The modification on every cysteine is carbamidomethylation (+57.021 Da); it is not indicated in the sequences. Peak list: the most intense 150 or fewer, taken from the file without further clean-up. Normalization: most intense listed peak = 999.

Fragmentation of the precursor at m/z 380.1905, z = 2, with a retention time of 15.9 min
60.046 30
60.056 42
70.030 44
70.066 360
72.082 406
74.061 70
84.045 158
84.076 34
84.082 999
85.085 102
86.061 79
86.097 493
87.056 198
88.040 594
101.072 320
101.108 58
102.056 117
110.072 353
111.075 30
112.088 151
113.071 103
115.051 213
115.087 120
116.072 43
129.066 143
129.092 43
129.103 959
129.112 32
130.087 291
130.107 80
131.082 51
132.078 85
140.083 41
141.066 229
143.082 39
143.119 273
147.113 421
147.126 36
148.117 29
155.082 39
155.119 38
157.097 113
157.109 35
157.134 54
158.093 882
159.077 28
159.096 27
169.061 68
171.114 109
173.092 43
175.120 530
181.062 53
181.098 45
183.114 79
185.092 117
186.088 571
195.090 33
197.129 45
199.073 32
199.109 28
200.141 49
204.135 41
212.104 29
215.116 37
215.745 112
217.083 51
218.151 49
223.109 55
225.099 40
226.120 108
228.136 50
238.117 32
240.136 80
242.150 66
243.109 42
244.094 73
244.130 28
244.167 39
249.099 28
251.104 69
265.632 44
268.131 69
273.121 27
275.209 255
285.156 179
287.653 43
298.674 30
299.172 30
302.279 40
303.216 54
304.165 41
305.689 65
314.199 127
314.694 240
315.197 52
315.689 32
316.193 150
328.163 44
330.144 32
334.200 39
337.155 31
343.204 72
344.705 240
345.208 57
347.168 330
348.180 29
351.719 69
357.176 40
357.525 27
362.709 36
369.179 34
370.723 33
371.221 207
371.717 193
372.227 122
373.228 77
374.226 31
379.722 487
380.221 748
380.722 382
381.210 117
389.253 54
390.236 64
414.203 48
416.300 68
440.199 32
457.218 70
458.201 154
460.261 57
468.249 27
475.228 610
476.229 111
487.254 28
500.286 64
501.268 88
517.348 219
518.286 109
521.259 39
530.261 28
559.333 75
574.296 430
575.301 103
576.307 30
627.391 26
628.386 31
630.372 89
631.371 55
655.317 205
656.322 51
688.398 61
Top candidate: NAVQGDR (probable, 90%)
Modified residues: none; Molecular formula: C29H50N12O12; Monoisotopic mass: 758.3671 Da; Share of listed intensity explained: 31%; Bond coverage: 4 of 6; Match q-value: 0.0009; Residues the ladder does not order: N1-A2, G5-D6
Interpreted peaks: 72.082 Imm-V; 84.045 Imm-Q-NH3; 87.056 a1; 88.040 Imm-D; 101.072 Imm-Q; 112.088 Imm-R-NH3; 157.109 y1-H2O; 158.093 a2; 159.096 a2 isotope; 169.061 b2-NH3; 175.120 y1; 186.088 b2; 238.117 y4++; 268.131 b3-NH3; 273.121 y2-NH3; 285.156 b3; 287.653 y5++; 299.172 int. AVQ; 330.144 y3-NH3; 347.168 y3; 457.218 y4-H2O; 458.201 y4-NH3; 475.228 y4; 476.229 y4 isotope; 574.296 y5; 575.301 y5 isotope; 576.307 y5 2nd isotope

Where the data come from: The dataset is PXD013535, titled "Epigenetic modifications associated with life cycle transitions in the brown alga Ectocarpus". The sample analysed here came from Ectocarpus siliculosus. Recorded for this sample: strain: Ec32; material: histones from isolated nuclei; extract: acid-extracted histones, SDS-PAGE gel band, protease digest. The proteins were cleaved with trypsin. Fragmentation was carried out by HCD, with Q Exactive HF-X as the instrument.